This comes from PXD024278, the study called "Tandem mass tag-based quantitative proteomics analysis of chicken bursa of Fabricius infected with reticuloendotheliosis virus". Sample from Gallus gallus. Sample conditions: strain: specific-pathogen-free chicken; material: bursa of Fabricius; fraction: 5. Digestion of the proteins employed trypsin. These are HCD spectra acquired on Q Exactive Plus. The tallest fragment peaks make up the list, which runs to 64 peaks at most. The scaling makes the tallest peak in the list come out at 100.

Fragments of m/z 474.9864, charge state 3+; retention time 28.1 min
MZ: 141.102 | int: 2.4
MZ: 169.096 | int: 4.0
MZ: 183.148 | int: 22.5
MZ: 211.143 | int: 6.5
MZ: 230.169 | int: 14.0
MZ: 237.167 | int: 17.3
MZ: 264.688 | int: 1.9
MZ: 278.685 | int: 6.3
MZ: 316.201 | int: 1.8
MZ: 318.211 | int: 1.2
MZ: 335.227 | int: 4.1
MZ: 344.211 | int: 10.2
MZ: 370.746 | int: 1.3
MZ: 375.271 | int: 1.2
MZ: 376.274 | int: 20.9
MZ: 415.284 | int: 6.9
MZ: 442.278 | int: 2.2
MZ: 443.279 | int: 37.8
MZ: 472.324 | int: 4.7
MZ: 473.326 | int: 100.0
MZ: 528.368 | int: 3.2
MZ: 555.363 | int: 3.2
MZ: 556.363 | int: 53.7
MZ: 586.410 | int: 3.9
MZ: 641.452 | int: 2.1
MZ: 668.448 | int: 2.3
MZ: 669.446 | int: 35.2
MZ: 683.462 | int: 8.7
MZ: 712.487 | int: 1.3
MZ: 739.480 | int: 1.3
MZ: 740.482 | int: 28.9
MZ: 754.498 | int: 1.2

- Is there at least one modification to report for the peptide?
  Yes, namely a TMT 6/10/11-plex tag on the N-terminus and a TMT 6/10/11-plex tag on K9.

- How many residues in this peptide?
  It contains 9 residues.

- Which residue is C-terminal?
  Lysine, i.e. K.

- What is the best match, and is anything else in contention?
  [+229.1629]-NVIIAPLPK[+229.1629]
Match probability: 99%

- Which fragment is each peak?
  {"AP-CO internal": 141.102, "AP internal": 169.096, "PL-CO internal": 183.148, "PL internal": 211.143, "whole tag": 230.169, "y_2(2+)": 237.167, "b_1": 344.211, "y_1": 376.274, "a_2": 415.284, "b_2": 443.279, "y_2": 473.326, "a_3": 528.368, "b_3": 556.363, "y_3": 586.410, "a_4": 641.452, "b_4": 669.446, "y_4": 683.462, "a_5": 712.487, "b_5": 740.482, "y_5": 754.498}

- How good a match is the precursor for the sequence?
  Calculated m/z 474.9865 implies an error of -0.1 ppm.

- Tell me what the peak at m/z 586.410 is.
  The ion observed at m/z 586.410 is y_3. It represents the last 3 residues (LPK), charge 1+.

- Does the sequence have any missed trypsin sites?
  None.

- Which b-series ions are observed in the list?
  b1, b2, b3, b4 and b5.